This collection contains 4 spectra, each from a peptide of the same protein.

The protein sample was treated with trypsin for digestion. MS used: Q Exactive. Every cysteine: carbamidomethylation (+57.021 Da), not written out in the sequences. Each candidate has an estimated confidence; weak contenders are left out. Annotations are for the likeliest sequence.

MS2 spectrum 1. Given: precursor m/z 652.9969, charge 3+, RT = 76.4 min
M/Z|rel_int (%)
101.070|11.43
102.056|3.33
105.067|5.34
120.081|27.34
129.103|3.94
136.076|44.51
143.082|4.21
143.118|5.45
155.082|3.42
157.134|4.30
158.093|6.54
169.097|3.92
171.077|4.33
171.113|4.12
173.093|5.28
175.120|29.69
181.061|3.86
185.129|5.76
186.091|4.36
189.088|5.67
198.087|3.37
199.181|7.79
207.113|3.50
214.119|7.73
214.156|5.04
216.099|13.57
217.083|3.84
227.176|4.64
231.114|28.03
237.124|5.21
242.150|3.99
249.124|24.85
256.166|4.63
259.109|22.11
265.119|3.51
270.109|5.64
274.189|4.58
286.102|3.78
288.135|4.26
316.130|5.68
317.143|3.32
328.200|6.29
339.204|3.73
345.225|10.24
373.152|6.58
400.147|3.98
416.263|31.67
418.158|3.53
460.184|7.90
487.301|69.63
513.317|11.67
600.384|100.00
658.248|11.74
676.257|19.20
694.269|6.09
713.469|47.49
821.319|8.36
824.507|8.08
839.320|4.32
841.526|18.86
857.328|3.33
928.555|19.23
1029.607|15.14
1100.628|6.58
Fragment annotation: [(175.12, "y1 +R"), (274.19, "y2 +V"), (345.23, "y3 +A"), (416.26, "y4 +A"), (487.30, "y5 +A"), (600.38, "y6 +L"), (713.47, "y7 +I"), (841.53, "y8 +Q"), (928.56, "y9 +S"), (1029.61, "y10 +T"), (694.27, "b7"), (857.33, "b8 +Y"), (158.09, "y1-17"), (328.20, "y3-17"), (824.51, "y8-17"), (259.11, "b2-18"), (316.13, "b3-18"), (373.15, "b4-18"), (460.18, "b5-18"), (676.26, "b7-18"), (839.32, "b8-18"), (102.06, "a1"), (249.12, "a2"), (143.08, "AA internal"), (143.12, "AV-28 internal"), (155.08, "AT-18 internal"), (157.13, "LA-28 internal"), (171.08, "TS-18 internal"), (171.11, "AV internal"), (173.09, "AT internal"), (185.13, "LA internal"), (189.09, "TS internal"), (198.09, "SQ-18 internal"), (199.18, "IL-28 internal"), (214.12, "AAA internal"), (214.16, "QI-28 internal"), (216.10, "SQ internal"), (217.08, "DT internal"), (227.18, "IL internal"), (237.12, "TY-28 internal"), (242.15, "QI internal"), (256.17, "LAA internal"), (265.12, "TY internal"), (101.07, "Q immonium"), (120.08, "F immonium"), (136.08, "Y immonium")]
Assignment: EFGGSDTYATSQILAAAVR, probability 99%

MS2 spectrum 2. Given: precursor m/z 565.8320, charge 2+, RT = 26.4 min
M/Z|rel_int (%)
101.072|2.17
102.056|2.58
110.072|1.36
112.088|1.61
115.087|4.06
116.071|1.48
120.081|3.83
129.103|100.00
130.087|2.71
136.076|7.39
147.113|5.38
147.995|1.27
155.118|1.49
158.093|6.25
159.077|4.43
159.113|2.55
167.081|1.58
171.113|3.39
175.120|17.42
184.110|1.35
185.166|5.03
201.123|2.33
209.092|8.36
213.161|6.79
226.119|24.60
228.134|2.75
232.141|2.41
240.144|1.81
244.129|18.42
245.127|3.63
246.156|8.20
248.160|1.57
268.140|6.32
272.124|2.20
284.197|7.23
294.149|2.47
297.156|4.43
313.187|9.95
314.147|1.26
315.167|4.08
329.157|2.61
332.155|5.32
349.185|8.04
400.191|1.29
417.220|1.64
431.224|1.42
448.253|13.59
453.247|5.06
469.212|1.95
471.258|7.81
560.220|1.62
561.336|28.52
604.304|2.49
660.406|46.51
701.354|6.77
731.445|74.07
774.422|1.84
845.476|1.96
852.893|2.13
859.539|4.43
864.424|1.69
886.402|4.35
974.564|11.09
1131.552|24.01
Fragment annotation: [(175.12, "y1 +R"), (349.19, "y3 +SS"), (448.25, "y4 +V"), (561.34, "y5 +L"), (660.41, "y6 +V"), (731.45, "y7 +A"), (859.54, "y8 +K"), (974.56, "y9 +D"), (272.12, "b3 +GVD"), (471.26, "b5 +KA"), (158.09, "y1-17"), (245.13, "y2-17"), (332.16, "y3-17"), (431.22, "y4-17"), (453.25, "b5-18"), (129.10, "a2"), (244.13, "a3"), (171.11, "AV internal"), (185.17, "VL-28 internal"), (213.16, "VL internal"), (284.20, "AVL internal"), (315.17, "DKA internal"), (112.09, "R-17 immonium")]
Assignment: GVDKAVLVSSR, probability 99%

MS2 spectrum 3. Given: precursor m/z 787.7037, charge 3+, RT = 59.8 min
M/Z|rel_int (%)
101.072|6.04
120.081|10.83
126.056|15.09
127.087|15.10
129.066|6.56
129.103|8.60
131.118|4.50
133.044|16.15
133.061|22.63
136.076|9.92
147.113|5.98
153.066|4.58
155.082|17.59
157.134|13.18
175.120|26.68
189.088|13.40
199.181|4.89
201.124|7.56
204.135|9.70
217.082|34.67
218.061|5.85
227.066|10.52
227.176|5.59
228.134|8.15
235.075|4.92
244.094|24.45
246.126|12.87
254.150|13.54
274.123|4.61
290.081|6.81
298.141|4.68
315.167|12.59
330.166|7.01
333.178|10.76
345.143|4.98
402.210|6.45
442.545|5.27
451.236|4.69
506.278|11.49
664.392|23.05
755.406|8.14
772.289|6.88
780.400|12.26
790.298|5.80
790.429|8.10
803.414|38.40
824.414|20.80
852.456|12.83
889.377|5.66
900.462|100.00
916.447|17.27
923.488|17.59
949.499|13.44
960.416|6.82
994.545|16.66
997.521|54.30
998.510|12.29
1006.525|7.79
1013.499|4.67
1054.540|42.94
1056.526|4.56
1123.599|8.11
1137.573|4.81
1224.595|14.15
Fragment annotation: [(175.12, "y1 +R"), (506.28, "y4 +SML"), (803.41, "y7 +PAE"), (402.21, "y7(2+)"), (900.46, "y8 +P"), (997.52, "y9 +P"), (1054.54, "y10 +G"), (244.09, "b2 +DQ"), (345.14, "b3 +T"), (889.38, "b8"), (960.42, "b9 +A"), (1137.57, "y11-64"), (227.07, "b2-17"), (298.14, "PAE internal"), (101.07, "Q immonium"), (133.04, "C(cam) immonium")]
Assignment: DQTGCEVVAISM[Oxidation]GPPPAESMLR, probability 99%

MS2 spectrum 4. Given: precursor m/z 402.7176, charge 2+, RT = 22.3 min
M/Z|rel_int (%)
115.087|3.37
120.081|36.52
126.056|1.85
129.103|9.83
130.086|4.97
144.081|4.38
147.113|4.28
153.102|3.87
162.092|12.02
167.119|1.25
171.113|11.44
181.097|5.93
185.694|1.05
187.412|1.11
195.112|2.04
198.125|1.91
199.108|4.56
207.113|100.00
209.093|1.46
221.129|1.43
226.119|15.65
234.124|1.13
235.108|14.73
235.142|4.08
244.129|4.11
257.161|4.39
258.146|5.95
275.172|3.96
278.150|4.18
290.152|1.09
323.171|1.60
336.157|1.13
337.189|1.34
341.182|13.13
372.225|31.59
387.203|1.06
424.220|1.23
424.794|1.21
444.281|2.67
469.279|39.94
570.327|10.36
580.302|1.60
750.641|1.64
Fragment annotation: [(147.11, "y1 +K"), (275.17, "y2 +Q"), (372.23, "y3 +P"), (469.28, "y4 +P"), (235.14, "y4(2+)"), (570.33, "y5 +T"), (235.11, "b2 +SF"), (336.16, "b3 +T"), (129.10, "y1-18"), (130.09, "y1-17"), (257.16, "y2-18"), (258.15, "y2-17"), (207.11, "a2"), (167.12, "PP-28 internal"), (171.11, "TP-28 internal"), (181.10, "TP-18 internal"), (195.11, "PP internal"), (198.13, "PQ-28 internal"), (199.11, "TP internal"), (226.12, "PQ internal"), (323.17, "PPQ internal"), (424.22, "TPPQ internal"), (120.08, "F immonium")]
Assignment: SFTPPQK, probability 98%

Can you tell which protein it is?
Electron transfer flavoprotein alpha/beta-subunit N-terminal domain-containing protein (HMPREF9195_00089, A0AA87NU80, Treponema medium).

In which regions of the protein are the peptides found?
DQTGCEVVAISMGPPPAESMLR (50-71), GVDKAVLVSSR (77-87), EFGGSDTYATSQILAAAVR (88-106), SFTPPQK (233-239).

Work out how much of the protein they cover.
Together they cover 59 out of 266 residues (22%).